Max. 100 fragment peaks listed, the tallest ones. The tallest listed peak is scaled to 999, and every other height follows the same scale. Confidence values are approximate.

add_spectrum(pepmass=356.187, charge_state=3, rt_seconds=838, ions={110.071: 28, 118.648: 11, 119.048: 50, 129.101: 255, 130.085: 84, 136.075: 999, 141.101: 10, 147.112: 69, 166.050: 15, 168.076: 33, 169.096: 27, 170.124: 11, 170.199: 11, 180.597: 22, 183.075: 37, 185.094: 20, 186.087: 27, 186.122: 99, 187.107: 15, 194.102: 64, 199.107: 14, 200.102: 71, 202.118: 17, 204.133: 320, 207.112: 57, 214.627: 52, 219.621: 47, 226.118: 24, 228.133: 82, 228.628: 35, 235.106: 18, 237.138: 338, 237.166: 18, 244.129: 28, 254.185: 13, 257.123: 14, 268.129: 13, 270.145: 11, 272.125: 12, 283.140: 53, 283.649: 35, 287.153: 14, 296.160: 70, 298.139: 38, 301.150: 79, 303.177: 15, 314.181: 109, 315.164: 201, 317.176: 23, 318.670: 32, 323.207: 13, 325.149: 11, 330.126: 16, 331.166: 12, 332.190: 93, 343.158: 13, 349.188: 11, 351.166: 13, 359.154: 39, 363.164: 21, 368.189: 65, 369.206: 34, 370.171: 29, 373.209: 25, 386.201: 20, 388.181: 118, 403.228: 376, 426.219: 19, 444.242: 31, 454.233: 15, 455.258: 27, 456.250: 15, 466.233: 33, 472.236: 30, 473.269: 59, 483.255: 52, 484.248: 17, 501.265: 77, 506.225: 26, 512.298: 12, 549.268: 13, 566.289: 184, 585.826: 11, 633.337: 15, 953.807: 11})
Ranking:
* GKDSLYAQGK (99%)
Chemical formula: C46H75N13O16; Monoisotopic mass: 1065.5455 Da; Backbone bonds with an ion: 8 of 9; From protein: Large ribosomal subunit protein eL42 (RPL36A, P83881); Position in protein: 29-38; Taxon: Homo sapiens; Measured neutral mass: 1065.539 Da; Order not fixed by the main ion series: G1-K2
Identified fragments: immonium Y at 136.075, y4 at 403.228, y2 at 204.133, y1-H2O at 129.101, y3-NH3 at 315.164, y5 at 566.289, b4 at 388.181, y3-H2O at 314.181, b2 at 186.122, y3 at 332.190, y1-NH3 at 130.085, b3 at 301.150, b5 at 501.265, int AQ at 200.102, y1 at 147.112, b7 2+ at 368.189, a5 at 473.269, int YA-CO at 207.112, b3-H2O at 283.140, b5-H2O at 483.255, y5 2+ at 283.649, int KDSL at 444.242, b4-H2O at 370.171, int KD at 244.129, int QG at 186.087, b2-NH3 at 169.096, int YAQ at 363.164, y4-NH3 at 386.201, int YA at 235.106, y4 2+ at 202.118, y2-NH3 at 187.107, int AQG at 257.123, y5-NH3 at 549.268

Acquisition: Sampled organism(s): Homo sapiens. Sample conditions: strain: A549; material: cell lysate immunoprecipitate; extract: anti-FLAG immunoprecipitation. Digested with trypsin. The instrument in this experiment was Orbitrap Exploris 480; ions were fragmented by HCD.